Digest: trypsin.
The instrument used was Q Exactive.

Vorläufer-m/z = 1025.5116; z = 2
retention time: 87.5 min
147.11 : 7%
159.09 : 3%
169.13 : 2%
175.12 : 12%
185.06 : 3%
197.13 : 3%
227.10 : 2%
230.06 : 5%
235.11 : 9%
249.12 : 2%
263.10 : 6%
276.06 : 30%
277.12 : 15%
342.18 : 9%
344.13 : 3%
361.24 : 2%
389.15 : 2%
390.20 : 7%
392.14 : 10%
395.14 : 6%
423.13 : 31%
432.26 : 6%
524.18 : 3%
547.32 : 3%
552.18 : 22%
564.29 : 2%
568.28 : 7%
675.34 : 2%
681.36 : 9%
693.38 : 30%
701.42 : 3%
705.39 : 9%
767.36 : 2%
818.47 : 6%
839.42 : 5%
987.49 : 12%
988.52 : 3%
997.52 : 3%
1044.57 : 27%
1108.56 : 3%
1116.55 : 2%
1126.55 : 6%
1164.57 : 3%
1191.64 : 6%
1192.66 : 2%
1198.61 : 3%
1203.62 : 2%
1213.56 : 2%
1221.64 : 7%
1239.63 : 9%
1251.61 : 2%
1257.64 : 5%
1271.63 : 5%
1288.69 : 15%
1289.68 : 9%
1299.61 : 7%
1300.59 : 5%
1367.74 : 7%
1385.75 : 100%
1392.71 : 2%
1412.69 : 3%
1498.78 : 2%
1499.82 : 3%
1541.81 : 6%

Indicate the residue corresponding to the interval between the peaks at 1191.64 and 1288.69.
Delta = 97.05; match: proline (P) (residue mass 97.05).

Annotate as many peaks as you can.
y1 (147.11); y3 (361.24); y4 (547.32); y6 (705.39); y9 (1044.57); y10 (1191.64); y11 (1288.69); y12 (1385.75); y12 2+ (693.38); b2 (276.06); b3 (423.13); b4 (552.18); y12-H2O (1367.74); a3 (395.14); a4 (524.18); int. PE (227.10); int. DF-CO (235.11); int. FE-CO (249.12); int. DF (263.10); int. FE (277.12); int. PPF (342.18); int. FEL (390.20); int. DFE (392.14); int. PPFPE (568.28); int. PPFPEI (681.36); imm(W) (159.09)

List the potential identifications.
  C(cam)DFELPPFPEIGTWTIK, probability 0.90

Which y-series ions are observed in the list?
y1, y3, y4, y6, y9, y10, y11 and y12.

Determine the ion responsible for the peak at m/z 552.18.
Identity of m/z 552.18: b4 - the first 4 residues (CDFE), charge 1+.